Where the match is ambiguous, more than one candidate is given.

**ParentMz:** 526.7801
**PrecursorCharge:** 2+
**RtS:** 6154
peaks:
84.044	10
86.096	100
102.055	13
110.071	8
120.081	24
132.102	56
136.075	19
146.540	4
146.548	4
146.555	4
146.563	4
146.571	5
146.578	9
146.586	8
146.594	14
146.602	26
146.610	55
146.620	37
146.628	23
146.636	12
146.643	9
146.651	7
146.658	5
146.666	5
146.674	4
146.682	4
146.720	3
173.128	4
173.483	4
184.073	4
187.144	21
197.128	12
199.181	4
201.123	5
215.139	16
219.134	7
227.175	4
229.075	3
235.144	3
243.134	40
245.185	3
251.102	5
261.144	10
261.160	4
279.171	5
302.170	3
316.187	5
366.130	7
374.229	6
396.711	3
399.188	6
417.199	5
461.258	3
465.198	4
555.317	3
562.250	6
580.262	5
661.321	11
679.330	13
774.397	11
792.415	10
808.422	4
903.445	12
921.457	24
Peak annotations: 132.102 (y1); 261.144 (y2); 374.229 (y3); 215.139 (b2); 302.170 (b3); 417.199 (b4); 580.262 (b5); 679.330 (b6); 792.415 (b7); 921.457 (b8); 243.134 (y2-H2O); 197.128 (b2-H2O); 399.188 (b4-H2O); 562.250 (b5-H2O); 661.321 (b6-H2O); 774.397 (b7-H2O); 903.445 (b8-H2O); 187.144 (a2); 173.128 (int. LS-CO); 201.123 (int. LS); 366.130 (int. SDY); 465.198 (int. SDYV); 84.044 (E-H2O immonium); 86.096 (L/I immonium); 102.055 (E immonium); 136.075 (Y immonium)
Candidate: TLSDYVLEL
Match confidence: 0.99
PTMs: none
Chemical formula: C48H77N9O17
Calculated monoisotopic mass: 1051.5437 Da
Mass error: +1.8 ppm
Source protein: THO complex subunit 5 (THOC5, Q13769)
Location: 429-437
Measured neutral mass: 1051.546 Da
Residues whose order the peaks leave open: T1-L2

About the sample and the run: Sample species: Homo sapiens. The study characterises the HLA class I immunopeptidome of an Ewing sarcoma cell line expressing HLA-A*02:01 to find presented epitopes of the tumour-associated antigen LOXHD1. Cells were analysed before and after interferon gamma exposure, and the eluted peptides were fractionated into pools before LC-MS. Recorded for this sample: run type: fraction series; strain: SK-N-MC expressing HLA-A*02:01; material: cells; health: Ewing sarcoma; treatment: interferon gamma; dose: 100 IU/mL; time: 24 h; extract: HLA class I peptides (bb7.2 immunoprecipitation); fraction: 2. No protease digestion was performed before the peptides were measured. Measured on Orbitrap Fusion (HCD).